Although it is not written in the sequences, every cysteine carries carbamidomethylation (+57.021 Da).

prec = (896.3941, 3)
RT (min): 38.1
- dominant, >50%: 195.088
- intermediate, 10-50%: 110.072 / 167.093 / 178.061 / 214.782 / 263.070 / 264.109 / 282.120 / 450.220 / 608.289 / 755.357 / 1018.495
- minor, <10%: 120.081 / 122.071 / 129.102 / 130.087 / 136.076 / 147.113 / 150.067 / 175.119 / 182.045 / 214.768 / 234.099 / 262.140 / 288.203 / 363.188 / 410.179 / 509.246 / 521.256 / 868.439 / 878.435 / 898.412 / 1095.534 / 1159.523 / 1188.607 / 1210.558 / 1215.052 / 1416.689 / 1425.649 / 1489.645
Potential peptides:
#1 GHSGAVM(ox)ELHYNTDGSM(ox)LFSASTDK [confident]
Modifications: oxidation on M7 and oxidation on M17; Molecular formula: C112H171N31O42S2; Precursor error: -1.3 ppm; Taxon: Homo sapiens; Order not fixed by the main ion series: G1-H2, G4-A5, M7-L9, H10-Y11, N12-D14, G15-M17
Peak annotations: immonium H 110.07; immonium F 120.08; y1-H2O 129.10; y1-NH3 130.09; immonium Y 136.08; y1 147.11; a2 167.09; b2 195.09; y2 262.14; b3-H2O 264.11; b3 282.12; y3 363.19; b5 410.18; y4 450.22; b6 509.25; y5 521.26; y6 608.29; y7 755.36; y8 868.44; b9 898.41; y11-CH4SO 1095.53; y11 1159.52; y12-CH4SO 1210.56; y14-CH4SO 1425.65; y14 1489.65

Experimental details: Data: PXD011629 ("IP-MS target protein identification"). Recorded for this sample: material: SDS-PAGE gel band of immunoprecipitate; treatment: immunoprecipitation with monoclonal antibody; extract: antibody pull-down, in-gel digest. The proteins were cleaved with trypsin. MS2 fragmentation method: HCD.